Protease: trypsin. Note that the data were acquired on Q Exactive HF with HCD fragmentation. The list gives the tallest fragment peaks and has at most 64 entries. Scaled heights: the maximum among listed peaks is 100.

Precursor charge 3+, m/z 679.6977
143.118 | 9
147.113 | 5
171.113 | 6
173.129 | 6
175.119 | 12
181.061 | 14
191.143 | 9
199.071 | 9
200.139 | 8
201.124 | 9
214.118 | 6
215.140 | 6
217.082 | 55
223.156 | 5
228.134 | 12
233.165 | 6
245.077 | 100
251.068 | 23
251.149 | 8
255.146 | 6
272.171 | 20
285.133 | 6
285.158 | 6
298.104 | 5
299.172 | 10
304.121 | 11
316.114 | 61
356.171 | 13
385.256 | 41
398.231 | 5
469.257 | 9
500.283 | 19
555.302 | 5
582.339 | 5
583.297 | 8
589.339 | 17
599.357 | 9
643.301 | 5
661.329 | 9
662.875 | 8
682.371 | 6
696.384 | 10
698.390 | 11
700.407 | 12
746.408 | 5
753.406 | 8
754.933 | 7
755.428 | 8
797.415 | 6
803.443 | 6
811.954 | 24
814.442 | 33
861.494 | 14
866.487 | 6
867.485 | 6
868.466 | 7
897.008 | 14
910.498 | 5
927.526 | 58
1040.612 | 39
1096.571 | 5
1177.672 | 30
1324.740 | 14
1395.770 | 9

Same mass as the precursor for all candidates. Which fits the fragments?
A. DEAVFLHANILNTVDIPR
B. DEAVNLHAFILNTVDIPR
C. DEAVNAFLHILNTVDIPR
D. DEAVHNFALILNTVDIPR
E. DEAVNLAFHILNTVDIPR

The peptide is DEAVNLAFHILNTVDIPR (E). The b and y ion matches total 14 for A, 17 for B, 17 for C, 14 for D and 20 for E.

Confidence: confident
Peaks accounted for: 175.12 -> y1, 272.17 -> y2, 385.26 -> y3, 500.28 -> y4, 599.36 -> y5, 814.44 -> y7, 927.53 -> y8, 1040.61 -> y9, 1177.67 -> y10, 589.34 -> y10^2, 1324.74 -> y11, 662.88 -> y11^2, 1395.77 -> y12, 698.39 -> y12^2, 754.93 -> y13^2, 811.95 -> y14^2, 861.49 -> y15^2, 897.01 -> y16^2, 245.08 -> b2, 316.11 -> b3, 255.15 -> y2-17, 797.42 -> y7-17, 910.50 -> y8-17, 803.44 -> y14-17^2, 298.10 -> b3-18, 217.08 -> a2, 143.12 -> int AV-28, 171.11 -> int AV, 173.13 -> int TV-28, 200.14 -> int NL-28, 201.12 -> int TV, 214.12 -> int VN, 223.16 -> int HI-28, 228.13 -> int NL, 251.15 -> int HI, 285.13 -> int FH, 285.16 -> int AVN, 299.17 -> int NLA, 356.17 -> int AFH, 469.26 -> int LAFH, 755.43 -> y13^2 iso1